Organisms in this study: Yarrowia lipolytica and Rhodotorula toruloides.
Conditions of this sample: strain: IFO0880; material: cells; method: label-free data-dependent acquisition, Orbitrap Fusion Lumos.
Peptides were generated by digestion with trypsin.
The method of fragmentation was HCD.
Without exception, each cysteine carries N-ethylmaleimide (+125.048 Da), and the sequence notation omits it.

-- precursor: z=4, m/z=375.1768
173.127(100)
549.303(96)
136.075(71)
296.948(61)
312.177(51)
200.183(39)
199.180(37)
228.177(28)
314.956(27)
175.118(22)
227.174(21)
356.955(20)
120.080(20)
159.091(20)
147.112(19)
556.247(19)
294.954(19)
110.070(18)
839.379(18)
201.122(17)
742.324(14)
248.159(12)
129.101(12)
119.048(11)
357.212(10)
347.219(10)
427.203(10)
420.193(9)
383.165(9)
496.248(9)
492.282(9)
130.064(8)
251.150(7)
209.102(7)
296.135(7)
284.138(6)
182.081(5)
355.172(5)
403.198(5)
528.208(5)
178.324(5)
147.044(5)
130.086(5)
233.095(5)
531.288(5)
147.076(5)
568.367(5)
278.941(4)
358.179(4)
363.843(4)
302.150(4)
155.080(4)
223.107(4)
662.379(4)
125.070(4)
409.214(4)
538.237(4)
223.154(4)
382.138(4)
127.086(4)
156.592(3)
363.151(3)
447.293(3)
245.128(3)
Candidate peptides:
1. YSSAHLPWEDHR (99%)
Modifications: none
Formula: C67H92N20O20
Mass error: -1.1 ppm
Cleavages seen: 7 of 11
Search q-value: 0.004
Order not fixed by the main ion series: Y1-A4, H5-L6
Interpreted peaks:
110.070,immonium H
136.075,immonium Y
156.592,y2^2+
159.091,immonium W
175.118,y1
223.107,a2
233.095,b2-18
296.135,int. SAH
312.177,y2
363.151,y5-17^2+
363.843,y8^3+
383.165,int. SSAH
420.193,y6^2+
427.203,y3
528.208,int. PWED
538.237,y4-18
556.247,y4
742.324,y5
839.379,y6